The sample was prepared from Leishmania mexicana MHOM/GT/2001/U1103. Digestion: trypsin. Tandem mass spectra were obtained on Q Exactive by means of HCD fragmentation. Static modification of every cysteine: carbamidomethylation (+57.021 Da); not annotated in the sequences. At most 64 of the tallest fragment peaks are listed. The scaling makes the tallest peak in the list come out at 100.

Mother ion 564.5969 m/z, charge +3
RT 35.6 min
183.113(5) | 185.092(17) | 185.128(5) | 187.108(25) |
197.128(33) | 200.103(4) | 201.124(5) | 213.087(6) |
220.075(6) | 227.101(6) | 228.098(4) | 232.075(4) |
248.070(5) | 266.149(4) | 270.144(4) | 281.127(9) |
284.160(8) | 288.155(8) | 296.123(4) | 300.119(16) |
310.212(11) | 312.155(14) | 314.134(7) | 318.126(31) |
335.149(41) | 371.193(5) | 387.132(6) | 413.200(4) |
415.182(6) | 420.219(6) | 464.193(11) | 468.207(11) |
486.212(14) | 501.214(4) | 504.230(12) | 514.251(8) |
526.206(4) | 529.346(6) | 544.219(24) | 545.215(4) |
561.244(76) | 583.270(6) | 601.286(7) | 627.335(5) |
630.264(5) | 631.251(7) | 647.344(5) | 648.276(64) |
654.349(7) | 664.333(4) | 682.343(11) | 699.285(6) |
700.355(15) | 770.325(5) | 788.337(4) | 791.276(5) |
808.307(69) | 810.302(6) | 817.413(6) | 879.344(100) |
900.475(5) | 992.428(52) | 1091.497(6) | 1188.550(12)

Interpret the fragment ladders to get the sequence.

The precursor ion (m/z 564.5969, charge 3+) has a neutral mass of 1690.769 Da.

Starting from water plus a proton (19.018), the y series reads from the C-terminus:
y2 335.149: +316.131 = possibly C(+57.02) + R (order not shown)
y3 464.193: +129.044 = E
y4 561.244: +97.051 = P
y5 648.276: +87.032 = S
y6 808.307: +160.031 = C(+57.02)
y7 879.344: +71.037 = A
y8 992.428: +113.084 = L/I
y9 1091.497: +99.069 = V
y10 1188.550: +97.053 = P
Last y -> MH+ (whole peptide): 503.23 = residues left unassigned

Starting from a proton (1.007), the b series reads from the N-terminus:
b2 187.108: +186.101 = possibly S + V (order not shown)
b3 288.155: +101.047 = T
b5 504.230: +216.075 = possibly D + T, or E + S (order not shown)
b6 601.286: +97.056 = P
b7 700.355: +99.069 = V

From these steps alone: [186.101 Da]T[216.075 Da]PVLACSPE[316.131 Da]. Each L may be isoleucine.

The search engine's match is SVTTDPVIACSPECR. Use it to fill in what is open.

SV weighs 186.100, for the gap of 186.101.
TD weighs 216.075, for the gap of 216.075.
C(+57.02)R weighs 316.132, for the gap of 316.131.
Peptide mass: 1690.765 Da (calculated).

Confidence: very high
Fragment ions: y2+ at 335.149; y3+ at 464.193; y4+ at 561.244; y4++ at 281.127; y5+ at 648.276; y6+ at 808.307; y7+ at 879.344; y8+ at 992.428; y9+ at 1091.497; y10+ at 1188.550; b2+ at 187.108; b3+ at 288.155; b5+ at 504.230; b6+ at 601.286; b7+ at 700.355; y2-NH3+ at 318.126; y4-NH3+ at 544.219; y5-H2O+ at 630.264; y5-NH3+ at 631.251; y6-NH3+ at 791.276; b3-H2O+ at 270.144; b4-H2O+ at 371.193; b6-H2O+ at 583.270; b7-H2O+ at 682.343; internal-VT-H2O at 183.113; internal-SP at 185.092; internal-IA at 185.128; internal-PV at 197.128; internal-VT at 201.124; internal-DP at 213.087; internal-CS-CO at 220.075; internal-PE at 227.101; internal-AC at 232.075; internal-CS at 248.070; internal-TDP-H2O at 296.123; internal-PVI at 310.212; internal-DPV at 312.155; internal-TDP at 314.134; internal-PEC at 387.132; internal-TDPV at 413.200; internal-TTDP at 415.182